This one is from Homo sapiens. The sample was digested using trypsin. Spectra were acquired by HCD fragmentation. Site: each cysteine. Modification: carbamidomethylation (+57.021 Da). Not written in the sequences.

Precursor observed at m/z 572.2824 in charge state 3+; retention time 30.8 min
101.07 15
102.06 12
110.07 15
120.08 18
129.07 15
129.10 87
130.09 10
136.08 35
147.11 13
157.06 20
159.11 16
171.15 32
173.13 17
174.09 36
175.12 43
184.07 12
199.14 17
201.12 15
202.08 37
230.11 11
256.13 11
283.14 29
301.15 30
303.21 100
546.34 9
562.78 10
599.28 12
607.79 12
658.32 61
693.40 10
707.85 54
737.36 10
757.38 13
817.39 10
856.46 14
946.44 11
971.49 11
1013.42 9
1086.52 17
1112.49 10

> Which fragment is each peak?
175.12: y1 +R, 303.21: y2 +K, 546.34: y4 +KD, 693.40: y5 +F, 856.46: y6 +Y, 971.49: y7 +D, 1086.52: y8 +D, 607.79: y9++ +Q, 658.32: y10++ +T, 707.85: y11++ +V, 757.38: y12++ +V, 202.08: b2 +NS, 301.15: b3 +V, 599.28: y9-NH3++, 184.07: b2-H2O, 283.14: b3-H2O, 174.09: a2, 171.15: internal VV-CO, 173.13: internal VT-CO, 199.14: internal VV, 201.12: internal VT, 230.11: internal TQ, 101.07: Q immonium, 120.08: F immonium, 136.08: Y immonium

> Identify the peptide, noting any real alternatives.
NSVVTQDDYFKDKR - 99%

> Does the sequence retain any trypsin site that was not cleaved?
Missed sites: 2, after K11 and K13.

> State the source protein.
Deleted in azoospermia-like (DAZL, Q92904), residues 268 to 281.

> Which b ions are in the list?
b2 and b3.

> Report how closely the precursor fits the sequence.
Error in ppm: -4.0 (calculated m/z 572.2847).